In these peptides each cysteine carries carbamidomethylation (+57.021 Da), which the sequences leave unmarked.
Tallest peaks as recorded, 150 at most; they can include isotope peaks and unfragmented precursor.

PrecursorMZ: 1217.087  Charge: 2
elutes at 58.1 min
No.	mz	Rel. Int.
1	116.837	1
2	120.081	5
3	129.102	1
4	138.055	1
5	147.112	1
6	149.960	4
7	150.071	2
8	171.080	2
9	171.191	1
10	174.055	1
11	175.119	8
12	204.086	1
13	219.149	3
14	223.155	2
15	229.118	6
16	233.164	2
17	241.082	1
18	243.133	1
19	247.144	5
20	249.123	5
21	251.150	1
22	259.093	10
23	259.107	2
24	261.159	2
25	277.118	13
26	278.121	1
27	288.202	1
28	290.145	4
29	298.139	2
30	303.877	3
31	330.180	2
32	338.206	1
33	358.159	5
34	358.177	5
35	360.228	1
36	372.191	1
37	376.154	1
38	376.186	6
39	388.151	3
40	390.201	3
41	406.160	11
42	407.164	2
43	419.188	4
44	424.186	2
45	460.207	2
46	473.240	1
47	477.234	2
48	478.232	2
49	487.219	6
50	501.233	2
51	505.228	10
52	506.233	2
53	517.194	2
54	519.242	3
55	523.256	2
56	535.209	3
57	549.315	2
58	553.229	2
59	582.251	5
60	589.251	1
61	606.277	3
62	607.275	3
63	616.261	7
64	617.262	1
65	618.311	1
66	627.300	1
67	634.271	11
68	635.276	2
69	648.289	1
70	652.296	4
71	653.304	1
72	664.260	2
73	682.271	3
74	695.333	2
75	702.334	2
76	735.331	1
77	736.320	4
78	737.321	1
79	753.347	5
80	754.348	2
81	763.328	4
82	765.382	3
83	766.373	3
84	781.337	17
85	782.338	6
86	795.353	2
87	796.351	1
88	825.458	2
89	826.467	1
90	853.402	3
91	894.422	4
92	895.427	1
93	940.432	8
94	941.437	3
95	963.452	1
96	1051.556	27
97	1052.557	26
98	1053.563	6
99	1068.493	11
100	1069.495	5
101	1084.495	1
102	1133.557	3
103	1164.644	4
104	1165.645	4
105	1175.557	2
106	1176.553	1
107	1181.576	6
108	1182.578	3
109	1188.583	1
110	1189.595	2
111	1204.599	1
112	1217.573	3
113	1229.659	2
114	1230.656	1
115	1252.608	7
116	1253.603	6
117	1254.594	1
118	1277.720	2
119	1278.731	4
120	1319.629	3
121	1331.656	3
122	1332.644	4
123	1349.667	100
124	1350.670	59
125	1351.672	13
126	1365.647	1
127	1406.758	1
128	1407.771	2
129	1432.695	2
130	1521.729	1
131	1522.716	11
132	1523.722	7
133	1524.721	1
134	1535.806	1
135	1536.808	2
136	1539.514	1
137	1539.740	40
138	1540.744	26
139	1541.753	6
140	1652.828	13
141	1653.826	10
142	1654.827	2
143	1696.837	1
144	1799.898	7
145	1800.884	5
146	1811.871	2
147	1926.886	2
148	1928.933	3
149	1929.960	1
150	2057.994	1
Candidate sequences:
1. EFVEEFIW[Trp->Kynurenin]PAIQSSALYEDR - 90%
Modified residues: oxidation to kynurenine on W8
Elemental formula: C112H161N25O36
Share of listed intensity explained: 73%
Bond coverage: 17 of 19
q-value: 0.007
Organism: Homo sapiens
Residues the ladder does not order: E1-F2, P9-A10
Marked peaks: immonium F 120.081 | y1 175.119 | internal FV-CO 219.149 | internal VE 229.118 | internal FI-CO 233.164 | internal EE-H2O 241.082 | internal FV 247.144 | a2 249.123 | internal EE 259.093 | b2-H2O 259.107 | internal FI 261.159 | b2 277.118 | b2 13C 278.121 | y2 290.145 | internal VEE 358.159 | b3-H2O 358.177 | internal EFI-H2O 372.191 | b3 376.186 | internal EEF-H2O 388.151 | internal EFI 390.201 | internal EEF 406.160 | internal EEF 13C 407.164 | y3 419.188 | a4 477.234 | b4-H2O 487.219 | b4 505.228 | b4 13C 506.233 | internal EEFI 519.242 | y4 582.251 | a5 606.277 | b5-H2O 616.261 | b5-H2O 13C 617.262 | b5 634.271 | b5 13C 635.276 | y5 695.333 | a6 753.347 | a6 13C 754.348 | b6-H2O 763.328 | y6 766.373 | b6 781.337 | b6 13C 782.338 | y7 853.402 | b7 894.422 | b7 13C 895.427 | y8 940.432 | y8 13C 941.437 | y9 1068.493 | y9 13C 1069.495 | b8 1084.495 | y10 1181.576 | y10 13C 1182.578 | y12-H2O 1331.656 | y12-NH3 1332.644 | y12 1349.667 | y12 13C 1350.670 | y12 13C2 1351.672 | y13-H2O 1521.729 | y13-NH3 1522.716 | y13-NH3 13C 1523.722 | y13-NH3 13C2 1524.721 | y13 1539.740 | y13 13C 1540.744 | y13 13C2 1541.753 | y14 1652.828 | y14 13C 1653.826 | y14 13C2 1654.827 | y15 1799.898 | y16 1928.933 | y17 2057.994

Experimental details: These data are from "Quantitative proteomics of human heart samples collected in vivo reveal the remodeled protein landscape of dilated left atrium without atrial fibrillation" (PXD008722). The sample was prepared from Homo sapiens. Conditions of this sample: material: right atrium biopsy; clinical group: mitral valve regurgitation; fraction: 3. Enzyme used for proteolysis: trypsin. Acquisition details: instrument Q Exactive, fragmentation HCD.